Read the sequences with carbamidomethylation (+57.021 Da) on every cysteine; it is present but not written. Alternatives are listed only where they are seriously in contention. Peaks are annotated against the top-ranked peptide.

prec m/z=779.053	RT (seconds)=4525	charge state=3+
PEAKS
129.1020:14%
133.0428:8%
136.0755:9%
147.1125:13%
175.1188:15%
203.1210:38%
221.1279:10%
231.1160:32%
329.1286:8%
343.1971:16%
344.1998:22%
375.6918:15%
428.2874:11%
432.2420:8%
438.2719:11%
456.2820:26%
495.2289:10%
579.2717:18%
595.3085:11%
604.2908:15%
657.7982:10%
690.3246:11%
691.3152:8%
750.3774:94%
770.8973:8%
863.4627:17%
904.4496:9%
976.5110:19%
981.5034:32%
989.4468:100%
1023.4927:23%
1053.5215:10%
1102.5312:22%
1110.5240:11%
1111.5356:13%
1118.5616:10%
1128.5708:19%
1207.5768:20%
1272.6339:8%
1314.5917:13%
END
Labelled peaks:
133.0428  Imm-C(cam)
136.0755  Imm-Y
175.1188  y1
203.1210  a2
231.1160  b2
344.1998  b3
375.6918  y6(2+)
604.2908  y10(2+)
750.3774  y6
863.4627  y7
1023.4927  y8
1110.5240  y9
1111.5356  b10-17
1128.5708  b10
1207.5768  y10
Peptide: MVLIQKDDANPSCLPYSIDR
Certainty: highly likely, 90%
Mods: only the fixed ones; Elemental formula: C100H163N27O33S2; Explained intensity: 46%; Bond coverage: 8 of 19; Neutral mass: 2334.137 Da; Order not shown by the fragments: M1-V2, I4-N10, P15-D19

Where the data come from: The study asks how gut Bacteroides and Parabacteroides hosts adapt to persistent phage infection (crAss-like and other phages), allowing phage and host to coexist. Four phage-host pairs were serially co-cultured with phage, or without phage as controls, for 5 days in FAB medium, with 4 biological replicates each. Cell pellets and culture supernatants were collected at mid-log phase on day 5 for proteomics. Proteins were cut into peptides with trypsin. The measurements used Orbitrap Exploris 480 as the mass spectrometer and HCD for fragmentation.